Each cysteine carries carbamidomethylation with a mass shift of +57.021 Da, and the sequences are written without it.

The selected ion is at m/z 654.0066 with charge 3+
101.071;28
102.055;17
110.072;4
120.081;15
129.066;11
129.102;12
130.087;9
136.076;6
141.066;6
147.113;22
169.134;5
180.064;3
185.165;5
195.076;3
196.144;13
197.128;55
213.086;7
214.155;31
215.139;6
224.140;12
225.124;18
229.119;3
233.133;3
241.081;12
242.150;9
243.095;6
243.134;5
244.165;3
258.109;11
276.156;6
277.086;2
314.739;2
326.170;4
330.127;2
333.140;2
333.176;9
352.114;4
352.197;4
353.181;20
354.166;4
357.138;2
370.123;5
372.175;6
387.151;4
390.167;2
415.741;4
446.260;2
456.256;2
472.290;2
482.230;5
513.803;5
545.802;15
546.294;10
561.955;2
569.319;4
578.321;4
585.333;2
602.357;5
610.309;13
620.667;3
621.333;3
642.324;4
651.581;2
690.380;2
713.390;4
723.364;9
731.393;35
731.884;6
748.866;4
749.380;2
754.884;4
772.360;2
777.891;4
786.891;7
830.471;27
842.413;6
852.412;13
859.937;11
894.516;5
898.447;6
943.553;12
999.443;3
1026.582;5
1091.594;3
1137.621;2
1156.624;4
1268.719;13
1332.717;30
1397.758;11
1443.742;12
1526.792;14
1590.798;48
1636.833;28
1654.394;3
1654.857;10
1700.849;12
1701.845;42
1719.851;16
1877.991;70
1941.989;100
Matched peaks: y1 +K at 147.113, y2 +E at 276.156, y3 +G at 333.176, y4 +L at 446.260, y5 +R at 602.357, y6 +E at 731.393, y7 +V at 830.471, y7^2 at 415.741, y8 +L at 943.553, y8^2 at 472.290, y9^2 +M[+15.9949] at 545.802, y11 +LE at 1332.717, y13 +EE at 1590.798, y14^2 +Q at 859.937, b2 +QL at 242.150, y1-18 at 129.102, y1-17 at 130.087, y5-17 at 585.333, y6-18 at 713.390, y9-64^2 at 513.803, y11-64 at 1268.719, y12-64 at 1397.758, y12-18 at 1443.742, y13-18^2 at 786.891, y14-64 at 1654.857, y14-18 at 1700.849, y14-17 at 1701.845, b2-18 at 224.140, b2-17 at 225.124, b3-18 at 352.197, b3-17 at 353.181, b4-17 at 482.230, b6-18 at 723.364, b7-18 at 852.412, b8-18 at 999.443, b12-18^2 at 748.866, b15-18^2 at 898.447, a1 at 101.071, a2 at 214.155, int. EL-28 at 215.139, int. VE at 229.119, int. EL at 243.134, int. QE at 258.109, int. EM[+15.9949] at 277.086, int. EEL-18 at 354.166, int. EEL at 372.175, int. QEE at 387.151, int. LEM[+15.9949] at 390.167, int. ERLG at 456.256, imm E at 102.055
Peptide candidates: {"QLQEELEM[+15.9949]LVERLGEK": "almost certain"}
Modifications: oxidation on M8 | Elemental formula: C83H142N22O30S | Calculated monoisotopic mass: 1958.9983 Da | Precursor mass error: -0.2 ppm | Intensity explained: 54% | Backbone bonds with an ion: 12 of 15 | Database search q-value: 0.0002 | Species: Danio rerio

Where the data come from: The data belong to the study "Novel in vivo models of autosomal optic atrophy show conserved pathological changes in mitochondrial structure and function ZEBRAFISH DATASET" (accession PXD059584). Sample organism: Danio rerio. Conditions of this sample: material: larval heads. Proteins were proteolysed with trypsin. Measurements were performed with Q Exactive as the instrument. Fragment peaks have been charge-reduced to 1+ wherever their charge could be determined.